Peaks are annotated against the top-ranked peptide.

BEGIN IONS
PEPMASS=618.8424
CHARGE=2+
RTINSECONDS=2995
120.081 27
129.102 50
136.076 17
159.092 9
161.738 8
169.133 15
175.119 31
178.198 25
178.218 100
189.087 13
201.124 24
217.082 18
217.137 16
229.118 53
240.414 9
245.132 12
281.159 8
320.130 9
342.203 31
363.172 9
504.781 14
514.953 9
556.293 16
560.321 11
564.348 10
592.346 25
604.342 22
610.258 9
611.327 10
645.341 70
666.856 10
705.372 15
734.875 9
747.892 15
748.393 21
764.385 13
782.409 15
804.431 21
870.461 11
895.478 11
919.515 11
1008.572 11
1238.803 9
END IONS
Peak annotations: 201.124 = a2; 229.118 = b2; 342.203 = b3; 363.172 = y3; 504.781 = y9++; 556.293 = int. PGKC(cam)L; 564.348 = a5; 592.346 = b5; 645.341 = y6; 782.409 = y7; 895.478 = y8; 1008.572 = y9
Peptide: VEILHPGKC(cam)LA
Estimated confidence: 99%
Alternative assignments: none
Theoretical neutral mass: 1235.6696 Da
Precursor mass error: +0.5 ppm
Residues whose order the peaks leave open: V1-E2, P6-K8, C9-A11

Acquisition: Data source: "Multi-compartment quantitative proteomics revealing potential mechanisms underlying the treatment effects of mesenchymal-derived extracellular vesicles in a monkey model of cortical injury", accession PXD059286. Sample source (organism): Macaca mulatta. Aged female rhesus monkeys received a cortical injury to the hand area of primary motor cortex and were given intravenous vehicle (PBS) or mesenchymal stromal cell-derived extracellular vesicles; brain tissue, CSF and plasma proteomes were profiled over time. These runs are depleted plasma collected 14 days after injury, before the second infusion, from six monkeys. Experimental condition: material: depleted plasma; health: cortical injury of primary motor cortex; time: 14 days after injury (before second infusion). The digestion used trypsin. Data were collected with HCD fragmentation on Orbitrap Fusion Lumos.